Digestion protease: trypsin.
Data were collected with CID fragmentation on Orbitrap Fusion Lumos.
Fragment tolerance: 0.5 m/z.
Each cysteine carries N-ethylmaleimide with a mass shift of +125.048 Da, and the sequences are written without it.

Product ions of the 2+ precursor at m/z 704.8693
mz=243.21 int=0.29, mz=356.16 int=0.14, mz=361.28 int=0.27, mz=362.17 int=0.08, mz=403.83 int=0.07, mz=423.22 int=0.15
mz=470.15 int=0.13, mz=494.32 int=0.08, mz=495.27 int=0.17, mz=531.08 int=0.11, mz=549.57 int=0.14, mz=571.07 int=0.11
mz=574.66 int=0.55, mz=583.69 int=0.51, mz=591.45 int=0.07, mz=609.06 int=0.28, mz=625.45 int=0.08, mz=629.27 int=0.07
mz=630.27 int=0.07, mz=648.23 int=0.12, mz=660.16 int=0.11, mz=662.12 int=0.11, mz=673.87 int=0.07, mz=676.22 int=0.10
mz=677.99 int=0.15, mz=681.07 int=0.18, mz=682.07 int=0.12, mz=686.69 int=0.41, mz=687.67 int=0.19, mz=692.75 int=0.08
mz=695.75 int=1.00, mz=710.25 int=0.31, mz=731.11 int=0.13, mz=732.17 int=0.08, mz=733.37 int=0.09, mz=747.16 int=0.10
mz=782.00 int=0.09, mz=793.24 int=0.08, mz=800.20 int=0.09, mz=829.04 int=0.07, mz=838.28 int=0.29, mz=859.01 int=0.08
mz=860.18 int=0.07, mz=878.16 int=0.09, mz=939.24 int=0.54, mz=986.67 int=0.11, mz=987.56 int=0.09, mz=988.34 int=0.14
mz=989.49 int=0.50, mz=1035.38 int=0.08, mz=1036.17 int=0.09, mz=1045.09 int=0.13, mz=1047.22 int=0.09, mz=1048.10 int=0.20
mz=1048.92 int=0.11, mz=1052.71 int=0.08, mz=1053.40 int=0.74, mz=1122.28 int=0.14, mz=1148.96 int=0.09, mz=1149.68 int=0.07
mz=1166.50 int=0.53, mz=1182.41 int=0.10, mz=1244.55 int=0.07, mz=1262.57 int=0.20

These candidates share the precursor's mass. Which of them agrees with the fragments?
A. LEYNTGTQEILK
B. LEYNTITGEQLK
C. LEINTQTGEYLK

Answer: C
Matched fragment ions of the b and y series: 10 for A, 7 for B and 17 for C.

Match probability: 99%
Peak identities: 356.16 -> b3, 423.22 -> y3, 470.15 -> b4, 571.07 -> b5, 574.66 -> y10-H2O^2+, 583.69 -> y10^2+, 648.23 -> y11^2+, 695.75 -> parent-H2O^2+, 710.25 -> y6, 800.20 -> b7, 838.28 -> y7, 939.24 -> y8, 1035.38 -> y9-H2O, 1053.40 -> y9, 1166.50 -> y10, 1244.55 -> b11-H2O, 1262.57 -> b11